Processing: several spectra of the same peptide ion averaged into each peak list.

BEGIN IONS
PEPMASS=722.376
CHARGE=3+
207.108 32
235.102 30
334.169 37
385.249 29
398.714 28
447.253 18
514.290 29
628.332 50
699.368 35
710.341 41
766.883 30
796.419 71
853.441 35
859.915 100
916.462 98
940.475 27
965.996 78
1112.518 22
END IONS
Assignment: SFVLWLHGLGDSGPANEPIR 99%
Formula: C99H149N27O28
Calculated mass: 2164.1065 Da
Stretches of unproven order: S1-F2, H7-L9, G10-S12, P18-R20
Matched peaks:
207.108,a2
235.102,b2
334.169,b3
385.249,y3
398.714,y7++
447.253,b4
514.290,y4
628.332,y5
699.368,y6
710.341,y14++
766.883,y15++
796.419,y7
853.441,y8
859.915,y16++
916.462,y17++
965.996,y18++
1112.518,y11

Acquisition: Sampled organism(s): Zea mays. Fragmentation was done with CID.